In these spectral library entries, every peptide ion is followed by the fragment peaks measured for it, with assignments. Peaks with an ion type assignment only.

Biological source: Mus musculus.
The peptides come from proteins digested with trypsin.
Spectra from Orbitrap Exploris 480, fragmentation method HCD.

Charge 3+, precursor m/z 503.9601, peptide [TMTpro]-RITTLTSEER
157.109	6	y1-H2O
158.093	23	y1-NH3
175.120	100	y1
187.145	7	IT-CO internal
215.140	7	IT internal
217.083	5	SE internal
231.163	20	b1++
287.137	10	y2-NH3
304.163	100	y2
305.216	6	cleaved tag
388.754	13	b4++
486.815	6	b6-H2O++
495.821	12	b6++
497.957	6	prec-H2O+++
520.239	23	y4
530.332	11	b7-H2O++
539.337	12	b7++
557.377	16	b2-NH3
594.853	7	b8-H2O++
603.859	26	b8++
621.287	55	y5
658.425	11	b3-NH3
668.383	6	b9++
734.372	29	y6
759.474	12	b4-NH3
835.420	31	y7
936.469	35	y8
1049.553	38	y9
Certainty: confident

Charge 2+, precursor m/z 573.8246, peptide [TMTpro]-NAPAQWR
158.093	36	y1-NH3
159.093	67	W immonium
175.120	100	y1
297.158	70	PAQ internal
305.216	12	cleaved tag
344.174	38	y2-NH3
361.200	22	y2
368.195	12	APAQ internal
419.260	41	b1
462.303	21	a2
483.238	16	PAQW internal
490.297	95	b2
587.351	15	b3
630.393	14	a4
640.323	53	y5-NH3
657.351	53	y5
658.389	57	b4
711.362	17	y6-NH3
728.388	45	y6
758.453	22	a5
786.448	64	b5
Certainty: confident

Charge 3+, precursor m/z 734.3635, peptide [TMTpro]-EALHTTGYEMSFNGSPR
120.082	4	F immonium
136.076	10	Y immonium
175.120	6	y1
185.093	5	SP internal
239.115	3	HT internal
255.147	17	y2-NH3
272.173	8	y2
305.216	6	cleaved tag
378.225	18	b4++
416.228	5	y4
419.744	12	b5-H2O++
428.749	13	b5++
434.259	18	b1
470.268	9	b6-H2O++
477.303	4	a2
498.779	13	b7-H2O++
505.297	43	b2
507.784	11	b7++
530.272	9	y5
580.311	3	b8-H2O++
589.315	4	b8++
590.387	16	a3
618.382	100	b3
653.838	6	b9++
677.342	6	y6
727.447	4	a4
728.694	3	prec-NH3+++
753.869	4	b11-H2O++
755.443	9	b4
764.373	22	y7
783.348	5	y14-H2O++
895.414	23	y8
1006.447	4	y9-H2O
1024.458	22	y9
1187.520	11	y10
1227.524	4	y11-NH3
1244.543	32	y11
1345.590	27	y12
1428.634	6	y13-H2O
1446.640	18	y13
Certainty: confident